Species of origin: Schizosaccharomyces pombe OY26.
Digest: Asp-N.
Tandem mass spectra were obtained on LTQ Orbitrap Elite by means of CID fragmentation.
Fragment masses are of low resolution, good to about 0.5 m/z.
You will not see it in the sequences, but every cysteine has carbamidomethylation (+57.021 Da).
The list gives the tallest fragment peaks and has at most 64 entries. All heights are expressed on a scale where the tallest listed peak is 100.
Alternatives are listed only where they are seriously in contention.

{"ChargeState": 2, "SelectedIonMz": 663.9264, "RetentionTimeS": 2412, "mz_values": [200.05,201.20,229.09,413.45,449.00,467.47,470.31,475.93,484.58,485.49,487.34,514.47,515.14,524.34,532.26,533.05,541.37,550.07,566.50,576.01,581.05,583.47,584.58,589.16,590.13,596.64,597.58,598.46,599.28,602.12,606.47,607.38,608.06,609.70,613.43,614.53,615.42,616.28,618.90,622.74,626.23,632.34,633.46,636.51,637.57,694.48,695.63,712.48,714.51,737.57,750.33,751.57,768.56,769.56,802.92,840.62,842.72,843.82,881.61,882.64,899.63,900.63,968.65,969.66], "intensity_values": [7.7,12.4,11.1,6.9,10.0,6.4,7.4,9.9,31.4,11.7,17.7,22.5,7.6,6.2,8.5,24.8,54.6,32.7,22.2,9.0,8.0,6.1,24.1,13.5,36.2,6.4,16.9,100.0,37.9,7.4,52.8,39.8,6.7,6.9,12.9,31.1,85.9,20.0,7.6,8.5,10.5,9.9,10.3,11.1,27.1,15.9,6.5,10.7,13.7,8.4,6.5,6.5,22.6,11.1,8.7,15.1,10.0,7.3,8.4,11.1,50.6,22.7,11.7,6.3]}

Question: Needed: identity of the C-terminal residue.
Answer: L/I (leucine or isoleucine).

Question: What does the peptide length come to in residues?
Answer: Residues: 12.

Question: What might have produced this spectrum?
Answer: DLAKGKVKKNLL
Confidence in the match: secure
Close rivals: n/a

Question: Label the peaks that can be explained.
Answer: 201.20 a2, 229.09 b2, 470.31 y4-NH3, 487.34 y4, 514.47 y9++, 550.07 y10++, 598.46 b11++ or y5-NH3, 606.47 y11++, 613.43 b6, 615.42 y5, 616.28 y5 M+1, 694.48 b7-H2O, 695.63 b7-H2O M+1, 712.48 b7, 714.51 y6, 840.62 b8, 842.72 y7, 882.64 y8-NH3, 899.63 y8, 900.63 y8 M+1, 968.65 b9, 969.66 b9 M+1

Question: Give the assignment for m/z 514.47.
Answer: m/z 514.47 is labelled y9++, which refers to the last 9 residues (KGKVKKNLL), charge 2+.

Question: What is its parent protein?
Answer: LisH domain-containing protein C1711.05 (SPBC1711.05, Q9P785), residues 38 to 49.

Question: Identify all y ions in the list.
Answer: y4, y5, y6, y7, y8, y9, y10 and y11.